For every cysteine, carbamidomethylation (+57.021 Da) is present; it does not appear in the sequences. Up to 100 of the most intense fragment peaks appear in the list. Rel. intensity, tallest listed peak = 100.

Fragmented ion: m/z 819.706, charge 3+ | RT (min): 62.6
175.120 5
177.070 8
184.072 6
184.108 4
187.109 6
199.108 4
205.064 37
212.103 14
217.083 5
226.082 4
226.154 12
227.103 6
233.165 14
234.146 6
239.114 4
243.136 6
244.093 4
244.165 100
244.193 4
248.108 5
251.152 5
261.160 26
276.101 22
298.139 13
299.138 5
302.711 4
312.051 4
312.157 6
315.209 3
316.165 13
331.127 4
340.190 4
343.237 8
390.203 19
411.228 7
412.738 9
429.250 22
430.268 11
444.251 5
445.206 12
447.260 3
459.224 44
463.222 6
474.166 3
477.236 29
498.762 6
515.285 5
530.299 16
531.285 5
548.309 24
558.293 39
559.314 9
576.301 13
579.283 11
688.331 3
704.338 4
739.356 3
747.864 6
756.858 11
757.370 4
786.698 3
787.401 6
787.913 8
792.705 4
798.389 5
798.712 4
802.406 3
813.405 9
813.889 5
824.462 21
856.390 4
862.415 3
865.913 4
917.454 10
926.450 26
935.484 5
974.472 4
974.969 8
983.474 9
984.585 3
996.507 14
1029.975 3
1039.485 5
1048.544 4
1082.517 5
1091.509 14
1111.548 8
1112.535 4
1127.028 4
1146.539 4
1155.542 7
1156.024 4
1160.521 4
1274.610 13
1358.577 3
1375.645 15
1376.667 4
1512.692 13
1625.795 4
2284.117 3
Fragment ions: 234.146: y2 +SK | 824.462: y7 | 412.738: y7++ | 996.507: y9 +GD | 498.762: y9++ | 1111.548: y10 +D | 1274.610: y11 +Y | 1375.645: y12 +T | 688.331: y12++ | 1512.692: y13 +H | 756.858: y13++ | 1625.795: y14 +L | 813.405: y14++ | 926.450: y16++ +PE | 983.474: y17++ +N | 1091.509: y19++ +SE | 1127.028: y20++ +A | 1155.542: y21++ +G | 205.064: b2 +M[Oxidation]G | 276.101: b3 +A | 430.268: y4-H2O | 747.864: y13-H2O++ | 917.454: y16-H2O++ | 974.472: y17-H2O++ | 974.969: y17-NH3++ | 1039.485: y18-NH3++ | 1082.517: y19-H2O++ | 1146.539: y21-H2O++ | 212.103: b3-CH4SO | 299.138: b4-CH4SO | 474.166: b5-H2O | 177.070: a2 | 248.108: a3 | 331.127: int SEN | 340.190: int PEL
Proposed peptide: M[Oxidation]GASENPELHTYDGDYRGTISK
Posterior probability: 99%
Could also be: none
Mods: oxidation on M1; Molecular formula: C103H157N29O39S; Calculated mass: 2456.0914 Da; Share of listed intensity explained: 35%; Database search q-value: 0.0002; Protein's organism: Caenorhabditis elegans; Neutral mass: 2456.096 Da; Order not shown by the fragments: S4-E5, P7-E8, G14-D15, Y16-I20, S21-K22

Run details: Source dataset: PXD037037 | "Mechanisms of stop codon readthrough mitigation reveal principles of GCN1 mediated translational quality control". The study's record names Caenorhabditis elegans and Homo sapiens. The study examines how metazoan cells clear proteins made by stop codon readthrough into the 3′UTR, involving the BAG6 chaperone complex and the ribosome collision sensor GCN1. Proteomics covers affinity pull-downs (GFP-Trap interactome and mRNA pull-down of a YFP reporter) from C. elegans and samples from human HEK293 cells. The digesting enzyme was trypsin. Recorded with HCD fragmentation (instrument: Q Exactive HF).